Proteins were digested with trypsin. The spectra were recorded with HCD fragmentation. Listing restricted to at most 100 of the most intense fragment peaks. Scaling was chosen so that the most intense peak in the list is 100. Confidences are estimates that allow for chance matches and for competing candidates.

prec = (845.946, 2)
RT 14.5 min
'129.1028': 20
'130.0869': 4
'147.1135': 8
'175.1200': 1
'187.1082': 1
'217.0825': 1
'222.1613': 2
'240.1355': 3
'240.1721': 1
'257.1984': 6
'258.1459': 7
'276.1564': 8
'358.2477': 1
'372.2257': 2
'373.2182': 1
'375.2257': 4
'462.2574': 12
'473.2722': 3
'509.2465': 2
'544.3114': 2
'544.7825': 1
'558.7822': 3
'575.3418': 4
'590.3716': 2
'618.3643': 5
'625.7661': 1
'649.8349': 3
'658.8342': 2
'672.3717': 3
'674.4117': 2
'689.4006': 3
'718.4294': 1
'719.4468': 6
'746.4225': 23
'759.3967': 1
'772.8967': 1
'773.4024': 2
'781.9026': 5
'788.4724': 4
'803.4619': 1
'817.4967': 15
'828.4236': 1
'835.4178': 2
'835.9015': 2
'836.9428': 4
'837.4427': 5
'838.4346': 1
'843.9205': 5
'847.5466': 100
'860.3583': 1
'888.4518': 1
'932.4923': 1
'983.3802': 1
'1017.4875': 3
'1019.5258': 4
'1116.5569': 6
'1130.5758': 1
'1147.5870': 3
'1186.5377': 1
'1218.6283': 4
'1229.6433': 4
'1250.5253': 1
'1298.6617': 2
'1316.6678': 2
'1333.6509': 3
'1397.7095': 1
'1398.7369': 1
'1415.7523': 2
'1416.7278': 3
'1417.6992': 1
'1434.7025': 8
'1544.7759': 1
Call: KKTDAQSEEVISVEK (tentative); else KKTDAQSEEVLSVEK (tentative)
The I/L forms fit the peaks equally well.
Precursor neutral mass: 1689.877 Da
Peak assignments (top candidate):
y1-H2O	129.1028
y1-NH3	130.0869
y1	147.1135
b2-NH3	240.1721
b2	257.1984
y2-H2O	258.1459
y2	276.1564
b3	358.2477
y3	375.2257
y4	462.2574
b4	473.2722
b9++	509.2465
b5	544.3114
b10++	558.7822
y5	575.3418
b12-H2O++	649.8349
b12++	658.8342
b6	672.3717
y6	674.4117
b7	759.3967
b14++	772.8967
b14++ isotope	773.4024
y14++	781.9026
y7	803.4619
precursor-H2O++	836.9428
precursor-NH3++	837.4427
b8	888.4518
y8	932.4923
b9	1017.4875
y9	1019.5258
b10	1116.5569
y10	1147.5870
y11	1218.6283
b11	1229.6433
b12-H2O	1298.6617
b12	1316.6678
y12	1333.6509
b13	1415.7523
y13	1434.7025
b14	1544.7759